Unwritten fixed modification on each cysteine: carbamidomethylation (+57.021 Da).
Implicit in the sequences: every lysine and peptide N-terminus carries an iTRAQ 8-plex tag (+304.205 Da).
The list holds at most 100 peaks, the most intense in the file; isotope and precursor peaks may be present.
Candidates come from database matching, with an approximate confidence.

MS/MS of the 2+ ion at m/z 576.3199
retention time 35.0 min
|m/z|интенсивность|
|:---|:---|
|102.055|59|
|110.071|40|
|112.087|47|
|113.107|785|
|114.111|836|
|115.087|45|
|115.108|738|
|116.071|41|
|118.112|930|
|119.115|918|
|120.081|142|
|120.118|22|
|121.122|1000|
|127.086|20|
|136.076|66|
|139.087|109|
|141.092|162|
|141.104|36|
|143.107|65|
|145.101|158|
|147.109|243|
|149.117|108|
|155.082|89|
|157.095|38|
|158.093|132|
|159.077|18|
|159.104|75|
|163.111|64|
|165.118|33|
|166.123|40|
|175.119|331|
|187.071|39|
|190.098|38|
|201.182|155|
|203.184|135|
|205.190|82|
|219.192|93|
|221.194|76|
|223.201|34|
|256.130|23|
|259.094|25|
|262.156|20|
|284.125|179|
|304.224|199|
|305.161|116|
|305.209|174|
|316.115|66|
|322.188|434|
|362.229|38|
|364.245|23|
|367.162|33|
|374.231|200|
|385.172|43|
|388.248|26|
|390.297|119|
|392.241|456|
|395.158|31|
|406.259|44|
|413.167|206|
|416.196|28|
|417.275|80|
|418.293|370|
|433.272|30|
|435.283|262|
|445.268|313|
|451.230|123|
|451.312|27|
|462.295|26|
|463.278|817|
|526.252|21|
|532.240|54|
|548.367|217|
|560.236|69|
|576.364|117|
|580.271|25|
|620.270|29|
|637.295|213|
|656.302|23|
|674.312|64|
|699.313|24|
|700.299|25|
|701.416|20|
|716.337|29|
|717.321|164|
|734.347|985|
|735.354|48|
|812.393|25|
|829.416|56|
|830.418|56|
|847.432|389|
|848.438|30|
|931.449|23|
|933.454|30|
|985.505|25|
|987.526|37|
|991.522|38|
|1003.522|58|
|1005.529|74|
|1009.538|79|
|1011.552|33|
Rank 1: LPGEEFR
How sure: 99%
Not ruled out: none in contention
Calculated mass: 1150.6289 Da
Mass error: -3.2 ppm
Intensity explained: 57%
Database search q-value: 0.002
Order not fixed by the main ion series: none
Fragment ions:
102.055	E immonium
112.087	R-17 immonium
113.107	reporter ion
114.111	reporter ion
115.108	reporter ion
118.112	reporter ion
119.115	reporter ion
120.118	reporter ion
121.122	reporter ion
158.093	y(1)-17
175.119	y(1)
284.125	internal PGE
305.161	y(2)-17
316.115	internal GEE
322.188	y(2)
413.167	internal PGEE
418.293	b(1)
451.230	y(3)
560.236	internal PGEEF
580.271	y(4)
620.270	y(5)-17
637.295	y(5)
701.416	b(4)
716.337	y(6)-18
717.321	y(6)-17
734.347	y(6)
735.354	y(6) 13C

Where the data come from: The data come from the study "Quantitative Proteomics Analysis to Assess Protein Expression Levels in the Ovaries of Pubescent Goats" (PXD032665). The sample analysed here came from Capra hircus. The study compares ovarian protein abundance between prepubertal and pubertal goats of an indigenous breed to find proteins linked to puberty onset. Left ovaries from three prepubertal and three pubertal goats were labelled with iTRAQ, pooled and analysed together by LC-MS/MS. The sample: strain: Anhui white goat; material: ovary; itraq mix: prepubertal and pubertal ovaries. Proteolytic enzyme: trypsin. The mass spectrometer was Q Exactive HF.